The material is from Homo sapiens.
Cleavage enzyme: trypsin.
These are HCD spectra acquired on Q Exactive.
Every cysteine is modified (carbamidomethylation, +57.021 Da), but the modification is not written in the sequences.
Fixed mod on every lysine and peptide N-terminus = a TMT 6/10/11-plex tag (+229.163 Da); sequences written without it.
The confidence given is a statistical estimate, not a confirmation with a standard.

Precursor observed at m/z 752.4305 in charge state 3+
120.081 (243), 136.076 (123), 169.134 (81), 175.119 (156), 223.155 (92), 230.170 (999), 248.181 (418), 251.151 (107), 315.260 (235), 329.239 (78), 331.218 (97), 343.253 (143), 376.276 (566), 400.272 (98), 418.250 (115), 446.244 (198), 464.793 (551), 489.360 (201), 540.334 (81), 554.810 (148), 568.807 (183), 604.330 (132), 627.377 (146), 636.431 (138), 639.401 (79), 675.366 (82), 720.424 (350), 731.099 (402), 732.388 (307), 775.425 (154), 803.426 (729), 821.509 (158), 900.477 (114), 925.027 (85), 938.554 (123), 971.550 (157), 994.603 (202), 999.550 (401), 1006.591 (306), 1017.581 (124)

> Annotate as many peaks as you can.
imm. F (120.081), int HL-CO (223.155), tag ion (230.170), int HL (251.151), b1 (331.218), y1 (376.276), b2 (418.250), int GQFL (446.244), y2 (489.360), b9++ (568.807), b3 (604.330), y3 (636.431), b4 (675.366), b5 (732.388), b6 (803.426), y5 (821.509), b7 (900.477), a8 (971.550), b8 (999.550), y7 (1006.591)

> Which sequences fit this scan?
TSWAGAPVHLGQGQFLK 99%

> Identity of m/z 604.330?
m/z 604.330 = b3; the first 3 residues (TSW), charge 1+.

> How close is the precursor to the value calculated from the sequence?
Against the calculated m/z of 752.4282, the error is +3.0 ppm.

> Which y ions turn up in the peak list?
y1, y2, y3, y5 and y7.